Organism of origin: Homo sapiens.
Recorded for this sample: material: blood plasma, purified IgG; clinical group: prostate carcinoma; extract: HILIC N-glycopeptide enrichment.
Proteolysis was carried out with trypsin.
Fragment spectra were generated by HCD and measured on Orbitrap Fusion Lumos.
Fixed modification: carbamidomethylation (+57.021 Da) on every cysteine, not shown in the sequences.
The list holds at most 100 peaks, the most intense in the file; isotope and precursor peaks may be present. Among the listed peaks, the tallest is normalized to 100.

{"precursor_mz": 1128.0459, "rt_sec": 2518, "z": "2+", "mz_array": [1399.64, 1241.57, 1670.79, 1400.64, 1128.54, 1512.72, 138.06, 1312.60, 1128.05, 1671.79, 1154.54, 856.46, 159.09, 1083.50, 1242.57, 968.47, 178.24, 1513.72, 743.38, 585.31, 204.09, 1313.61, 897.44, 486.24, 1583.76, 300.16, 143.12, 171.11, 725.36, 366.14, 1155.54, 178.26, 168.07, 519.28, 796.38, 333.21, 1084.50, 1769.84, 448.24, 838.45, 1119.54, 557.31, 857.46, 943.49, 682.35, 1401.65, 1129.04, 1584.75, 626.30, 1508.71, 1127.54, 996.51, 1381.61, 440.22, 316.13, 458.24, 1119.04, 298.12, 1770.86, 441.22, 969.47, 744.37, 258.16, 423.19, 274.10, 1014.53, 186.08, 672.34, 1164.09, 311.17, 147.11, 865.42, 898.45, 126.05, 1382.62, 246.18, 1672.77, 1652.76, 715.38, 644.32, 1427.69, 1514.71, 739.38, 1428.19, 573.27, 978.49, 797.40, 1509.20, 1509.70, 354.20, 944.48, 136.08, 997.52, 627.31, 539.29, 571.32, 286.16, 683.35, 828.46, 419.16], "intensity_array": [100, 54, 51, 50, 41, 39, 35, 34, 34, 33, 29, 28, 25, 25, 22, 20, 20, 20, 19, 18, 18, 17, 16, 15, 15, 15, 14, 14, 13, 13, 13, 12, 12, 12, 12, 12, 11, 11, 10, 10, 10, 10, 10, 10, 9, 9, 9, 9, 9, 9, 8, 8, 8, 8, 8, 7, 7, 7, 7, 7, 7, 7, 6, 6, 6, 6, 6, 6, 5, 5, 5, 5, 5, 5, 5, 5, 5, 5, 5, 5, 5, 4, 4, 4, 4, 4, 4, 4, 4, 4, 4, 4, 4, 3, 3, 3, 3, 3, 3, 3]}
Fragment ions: 147.11 (y1) | 246.18 (y2) | 333.21 (y3) | 448.24 (y4) | 519.28 (y5) | 682.35 (y6) | 996.51 (y10) | 672.34 (b6) | 978.49 (y10-H2O) | 136.08 (imm Y) | 159.09 (imm W) | 683.35 (y6 isotope) | 997.52 (y10 isotope)
What it could be:
1. LEWVSGISWNSGSIGYADSVK (prob. 85%)
Mods: none
Elemental formula: C102H151N25O33
Calculated mass: 2254.0906 Da
Precursor mass error: -5.9 ppm
Bonds covered: 8 of 20
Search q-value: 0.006
From protein: Immunoglobulin heavy variable 3-9 (IGHV3-9, P01782)
Protein positions: 64-84
Order not fixed by the main ion series: L1-G6, I7-S11, G12-G15